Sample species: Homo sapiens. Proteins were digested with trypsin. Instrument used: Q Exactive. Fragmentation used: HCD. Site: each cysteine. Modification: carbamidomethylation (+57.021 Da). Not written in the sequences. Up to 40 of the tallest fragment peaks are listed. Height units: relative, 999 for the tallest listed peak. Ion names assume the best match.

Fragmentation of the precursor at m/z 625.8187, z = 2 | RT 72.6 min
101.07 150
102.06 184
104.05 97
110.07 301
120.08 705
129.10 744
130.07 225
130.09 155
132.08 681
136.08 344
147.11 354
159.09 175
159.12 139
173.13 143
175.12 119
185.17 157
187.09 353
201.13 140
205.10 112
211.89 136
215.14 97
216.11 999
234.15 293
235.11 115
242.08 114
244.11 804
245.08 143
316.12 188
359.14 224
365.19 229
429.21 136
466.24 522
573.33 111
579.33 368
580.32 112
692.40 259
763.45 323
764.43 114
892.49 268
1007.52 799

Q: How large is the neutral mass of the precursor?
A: The m/z less the proton mass (1.00728), all multiplied by 2, is 1249.623 Da.

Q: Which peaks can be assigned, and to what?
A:
147.11 → y1
234.15 → y2
365.19 → y3
466.24 → y4
579.33 → y5
692.40 → y6
763.45 → y7
892.49 → y8
1007.52 → y9
244.11 → b2
359.14 → b3
129.10 → y1-H2O
130.09 → y1-NH3
216.11 → a2
215.14 → internal LT
245.08 → internal DE
316.12 → internal DEA
102.06 → imm. E
104.05 → imm. M
159.09 → imm. W

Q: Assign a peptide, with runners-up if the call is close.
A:
  GWDEALLTMSK (prob. 0.99)